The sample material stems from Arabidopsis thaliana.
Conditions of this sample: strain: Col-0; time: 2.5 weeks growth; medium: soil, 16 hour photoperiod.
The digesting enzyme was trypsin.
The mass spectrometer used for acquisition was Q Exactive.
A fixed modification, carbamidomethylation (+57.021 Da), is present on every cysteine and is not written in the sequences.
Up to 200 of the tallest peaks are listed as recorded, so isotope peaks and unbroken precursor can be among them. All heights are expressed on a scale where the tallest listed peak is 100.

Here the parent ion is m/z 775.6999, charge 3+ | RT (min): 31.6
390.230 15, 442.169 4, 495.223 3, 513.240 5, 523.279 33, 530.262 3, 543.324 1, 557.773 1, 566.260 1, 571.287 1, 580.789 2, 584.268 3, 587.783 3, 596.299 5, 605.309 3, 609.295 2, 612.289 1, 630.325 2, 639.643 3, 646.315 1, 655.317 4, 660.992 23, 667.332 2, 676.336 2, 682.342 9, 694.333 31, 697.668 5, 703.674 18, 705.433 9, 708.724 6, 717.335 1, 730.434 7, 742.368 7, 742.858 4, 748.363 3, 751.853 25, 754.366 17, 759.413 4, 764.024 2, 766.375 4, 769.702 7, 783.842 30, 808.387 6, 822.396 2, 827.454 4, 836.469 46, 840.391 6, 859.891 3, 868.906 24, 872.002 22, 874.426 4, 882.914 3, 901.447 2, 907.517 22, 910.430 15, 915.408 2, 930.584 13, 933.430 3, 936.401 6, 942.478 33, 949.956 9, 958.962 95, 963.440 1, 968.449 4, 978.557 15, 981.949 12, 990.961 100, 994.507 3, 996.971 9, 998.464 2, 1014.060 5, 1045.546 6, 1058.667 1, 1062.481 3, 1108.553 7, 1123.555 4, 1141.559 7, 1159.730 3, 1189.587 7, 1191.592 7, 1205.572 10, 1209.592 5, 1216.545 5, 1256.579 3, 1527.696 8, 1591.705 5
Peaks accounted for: 1045.546 is y_10, 523.279 is y_10^2+, 580.789 is y_11^2+, 783.842 is y_15^2+, 840.391 is y_16^2+, 868.906 is y_17^2+, 990.961 is y_19^2+, 703.674 is y_20^3+, 646.315 is b_6, 759.413 is b_7, 874.426 is b_8, 968.449 is b_18^2+, 717.335 is y_14-H2O^2+, 751.853 is y_15-CH4SO^2+, 808.387 is y_16-CH4SO^2+, 859.891 is y_17-H2O^2+, 933.430 is y_18-H2O^2+, 958.962 is y_19-CH4SO^2+, 981.949 is y_19-H2O^2+, 571.287 is b_5-H2O, 742.368 is b_7-NH3, 766.375 is b_14-H2O^2+, 754.366 is precursor-CH4SO^3+, 769.702 is precursor-H2O^3+, 530.262 is internal PFGIN[+0.9840]
Candidate peptides:
* TDKPFGIN[+0.9840]GSM[+15.9949]DLRDGVDASGR 90%
Mods: deamidation on N8 and oxidation on M11
Chemical formula: C95H153N29O37S
Calculated mass: 2324.0703 Da
Error: +3.3 ppm
Bonds covered: 9 of 21
Neutral mass: 2324.078 Da
Stretches of unproven order: T1-D2, P4-F5, G9-M11, L13-D18, A19-R22